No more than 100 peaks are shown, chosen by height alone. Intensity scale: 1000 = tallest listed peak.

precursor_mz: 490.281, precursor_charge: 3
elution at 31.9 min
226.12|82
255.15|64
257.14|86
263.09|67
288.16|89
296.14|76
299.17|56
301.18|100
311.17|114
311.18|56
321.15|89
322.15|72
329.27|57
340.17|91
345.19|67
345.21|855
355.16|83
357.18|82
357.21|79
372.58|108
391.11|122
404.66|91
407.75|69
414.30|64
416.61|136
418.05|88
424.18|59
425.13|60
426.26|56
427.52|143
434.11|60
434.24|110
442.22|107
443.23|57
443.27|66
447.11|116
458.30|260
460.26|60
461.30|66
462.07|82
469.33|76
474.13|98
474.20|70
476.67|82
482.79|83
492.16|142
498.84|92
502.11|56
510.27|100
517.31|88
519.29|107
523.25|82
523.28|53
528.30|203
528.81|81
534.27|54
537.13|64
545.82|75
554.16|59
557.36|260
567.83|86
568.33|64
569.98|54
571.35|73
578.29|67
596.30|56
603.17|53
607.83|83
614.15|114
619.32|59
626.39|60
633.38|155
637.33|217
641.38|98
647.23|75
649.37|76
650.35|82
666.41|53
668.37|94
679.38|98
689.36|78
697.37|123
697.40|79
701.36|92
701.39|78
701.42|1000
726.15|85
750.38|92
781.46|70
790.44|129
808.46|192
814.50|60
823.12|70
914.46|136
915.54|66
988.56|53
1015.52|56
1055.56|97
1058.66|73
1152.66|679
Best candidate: ANIPGTTLGSVLPTK
Conf.: high
Mods: none
Formula: C65H113N17O21
Calculated monoisotopic mass: 1467.8297 Da
Matched intensity: 37%
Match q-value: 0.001
From protein: TonB-dependent receptor (CCNA_00210, A0A0H3C4Q2)
Location: 677-691
Order not fixed by the main ion series: A1-I3, P4-T6, G9-S10, P13-K15
Peak labels: 299.17 [b3], 345.21 [y3], 357.21 [LGSV internal], 407.75 [y8^2], 458.30 [y4], 528.30 [y11-H2O^2], 528.81 [y11-H2O^2 iso1], 557.36 [y5], 626.39 [y6-H2O], 633.38 [y13-H2O^2], 637.33 [b7-H2O], 701.42 [y7], 814.50 [y8], 915.54 [y9], 1152.66 [y12-H2O]

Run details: Organism(s): Caulobacter vibrioides NA1000. Recorded for this sample: strain: NA1000; medium: PYE. Digestion was done with trypsin. Spectra from timsTOF Pro.